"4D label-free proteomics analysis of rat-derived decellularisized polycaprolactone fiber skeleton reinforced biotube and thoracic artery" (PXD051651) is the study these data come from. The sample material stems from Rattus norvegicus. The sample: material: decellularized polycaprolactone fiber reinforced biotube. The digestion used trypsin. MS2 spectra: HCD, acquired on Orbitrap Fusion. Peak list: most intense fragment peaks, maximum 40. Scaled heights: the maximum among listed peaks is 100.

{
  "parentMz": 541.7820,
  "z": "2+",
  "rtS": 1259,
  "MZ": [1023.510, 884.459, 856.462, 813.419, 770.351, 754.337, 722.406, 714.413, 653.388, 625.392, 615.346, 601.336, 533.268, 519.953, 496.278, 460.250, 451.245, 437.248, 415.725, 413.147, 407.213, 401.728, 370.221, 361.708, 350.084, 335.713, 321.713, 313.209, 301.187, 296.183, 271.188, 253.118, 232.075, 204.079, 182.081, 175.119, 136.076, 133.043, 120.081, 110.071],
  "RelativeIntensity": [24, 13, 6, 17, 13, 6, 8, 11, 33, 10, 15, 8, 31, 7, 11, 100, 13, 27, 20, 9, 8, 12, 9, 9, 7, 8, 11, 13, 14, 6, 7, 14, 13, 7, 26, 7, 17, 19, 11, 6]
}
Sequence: RRPFIC(cam)AY
Conf.: very likely
Molecular formula: C49H75N15O11S
Calculated mass: 1081.5491 Da
Bond coverage: 4 of 7
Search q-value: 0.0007
Protein: Bone marrow proteoglycan (Prg2, Q63189)
Location: 220-227
Fragment ions: 120.08 [F immonium], 133.04 [C(cam) immonium], 136.08 [Y immonium], 182.08 [y(1)], 204.08 [C(cam)A-CO internal], 232.08 [C(cam)A internal], 253.12 [y(2)], 296.18 [b(2)-NH3], 313.21 [b(2)], 335.71 [b(5)++], 407.21 [b(6)-NH3++], 413.15 [y(3)], 415.73 [b(6)++], 451.25 [b(7)++], 533.27 [precursor-NH3++], 653.39 [b(5)-NH3], 770.35 [y(6)], 813.42 [b(6)-NH3], 884.46 [b(7)-NH3]